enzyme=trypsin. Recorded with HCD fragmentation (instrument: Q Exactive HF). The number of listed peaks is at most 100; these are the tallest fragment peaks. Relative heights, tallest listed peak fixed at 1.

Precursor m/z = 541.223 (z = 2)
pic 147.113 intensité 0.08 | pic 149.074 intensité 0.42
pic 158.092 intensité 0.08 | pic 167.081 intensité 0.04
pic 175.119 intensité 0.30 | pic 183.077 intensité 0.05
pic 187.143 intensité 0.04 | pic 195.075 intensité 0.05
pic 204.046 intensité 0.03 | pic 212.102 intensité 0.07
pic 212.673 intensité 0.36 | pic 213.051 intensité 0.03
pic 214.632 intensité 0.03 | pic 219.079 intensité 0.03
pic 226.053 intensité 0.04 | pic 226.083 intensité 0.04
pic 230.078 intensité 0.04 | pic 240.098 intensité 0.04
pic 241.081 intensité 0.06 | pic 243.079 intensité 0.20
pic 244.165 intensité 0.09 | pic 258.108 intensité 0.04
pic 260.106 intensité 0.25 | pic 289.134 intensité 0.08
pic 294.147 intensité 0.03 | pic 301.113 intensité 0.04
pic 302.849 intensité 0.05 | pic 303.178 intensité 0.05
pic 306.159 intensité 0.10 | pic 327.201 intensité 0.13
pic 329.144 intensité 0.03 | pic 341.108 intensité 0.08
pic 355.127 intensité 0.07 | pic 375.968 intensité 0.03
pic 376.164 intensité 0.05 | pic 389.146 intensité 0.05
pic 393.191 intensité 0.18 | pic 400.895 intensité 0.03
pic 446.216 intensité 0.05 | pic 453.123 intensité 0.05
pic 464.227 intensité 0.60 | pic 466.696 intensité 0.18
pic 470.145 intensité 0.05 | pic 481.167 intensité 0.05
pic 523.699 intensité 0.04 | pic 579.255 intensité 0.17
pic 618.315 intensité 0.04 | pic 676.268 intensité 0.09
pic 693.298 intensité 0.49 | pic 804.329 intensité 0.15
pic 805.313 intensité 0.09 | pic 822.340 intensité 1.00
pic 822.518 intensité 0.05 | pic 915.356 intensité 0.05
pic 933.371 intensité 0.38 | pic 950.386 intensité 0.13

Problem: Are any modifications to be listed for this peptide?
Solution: Negative.

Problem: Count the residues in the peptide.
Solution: Length: 9 residues.

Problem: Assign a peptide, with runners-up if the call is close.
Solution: MQENDASMR (firm)

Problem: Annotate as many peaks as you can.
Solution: {"158.092": "y1-NH3", "175.119": "y1", "219.079": "int. SM", "230.078": "int. ND", "240.098": "int. QE-H2O", "243.079": "b2-NH3", "258.108": "int. QE", "260.106": "b2", "289.134": "y2-NH3", "301.113": "int. NDA", "306.159": "y2", "376.164": "y3-NH3", "389.146": "b3", "393.191": "y3", "446.216": "y4-H2O", "464.227": "y4", "466.696": "y8-H2O++", "579.255": "y5", "676.268": "y6-NH3", "693.298": "y6", "804.329": "y7-H2O", "805.313": "y7-NH3", "822.340": "y7", "933.371": "y8-NH3"}

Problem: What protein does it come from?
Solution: Cytochrome b-c1 complex subunit 1, mitochondrial (UQCRC1, P31930), residues 172 to 180.